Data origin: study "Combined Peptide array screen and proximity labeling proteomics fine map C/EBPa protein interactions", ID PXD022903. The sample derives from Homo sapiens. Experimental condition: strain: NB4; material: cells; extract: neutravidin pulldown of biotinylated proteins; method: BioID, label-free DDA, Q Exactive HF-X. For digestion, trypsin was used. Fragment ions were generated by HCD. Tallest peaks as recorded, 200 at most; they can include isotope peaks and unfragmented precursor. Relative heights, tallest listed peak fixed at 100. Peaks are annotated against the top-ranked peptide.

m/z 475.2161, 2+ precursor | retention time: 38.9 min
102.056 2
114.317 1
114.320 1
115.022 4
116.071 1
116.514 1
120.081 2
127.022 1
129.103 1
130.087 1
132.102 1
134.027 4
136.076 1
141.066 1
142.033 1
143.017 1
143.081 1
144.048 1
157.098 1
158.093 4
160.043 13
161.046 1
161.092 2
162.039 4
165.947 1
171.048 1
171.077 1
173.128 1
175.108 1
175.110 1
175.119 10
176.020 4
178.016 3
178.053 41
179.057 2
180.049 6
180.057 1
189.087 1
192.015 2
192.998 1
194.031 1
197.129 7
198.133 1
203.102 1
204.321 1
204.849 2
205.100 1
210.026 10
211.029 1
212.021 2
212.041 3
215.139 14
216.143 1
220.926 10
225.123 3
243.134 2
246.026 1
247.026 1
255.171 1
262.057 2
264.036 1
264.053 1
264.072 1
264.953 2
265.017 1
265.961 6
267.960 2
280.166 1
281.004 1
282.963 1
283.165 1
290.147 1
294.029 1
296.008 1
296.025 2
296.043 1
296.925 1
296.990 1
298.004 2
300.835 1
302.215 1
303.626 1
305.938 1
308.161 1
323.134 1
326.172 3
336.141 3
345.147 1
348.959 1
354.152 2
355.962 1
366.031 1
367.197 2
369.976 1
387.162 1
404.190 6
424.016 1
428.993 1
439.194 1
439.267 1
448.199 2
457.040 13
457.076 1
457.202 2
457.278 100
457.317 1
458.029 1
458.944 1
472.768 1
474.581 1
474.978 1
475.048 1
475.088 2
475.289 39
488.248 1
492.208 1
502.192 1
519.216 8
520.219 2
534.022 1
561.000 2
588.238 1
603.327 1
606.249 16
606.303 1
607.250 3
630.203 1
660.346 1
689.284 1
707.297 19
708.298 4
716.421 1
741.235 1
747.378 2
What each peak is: {"707.297": "y_6", "606.249": "y_5", "215.139": "a_2", "175.119": "y_1", "519.216": "y_4", "404.190": "y_3", "708.298": "y_6 M+1", "158.093": "y_1-NH3", "607.250": "y_5 M+1", "326.172": "b_3-H2O", "225.123": "b_2-H2O", "243.134": "b_2", "520.219": "y_4 M+1", "102.056": "a_1", "354.152": "y_6²⁺", "290.147": "y_2", "216.143": "a_2 M+1", "588.238": "y_5-H2O", "303.626": "y_5²⁺", "345.147": "y_6-H2O²⁺", "387.162": "y_3-NH3", "689.284": "y_6-H2O", "502.192": "y_4-NH3"}
Possible peptides: {"ELTSDNDR": "99%"}
PTMs: none
Formula: C36H60N12O18
Error: +2.9 ppm
Matched intensity: 22%
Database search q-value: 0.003
From protein: CCAAT/enhancer-binding protein alpha (CEBPA, P49715)
Position in protein: 316-323
Species: Homo sapiens
Precursor neutral mass: 948.418 Da
Residues whose order the peaks leave open: E1-L2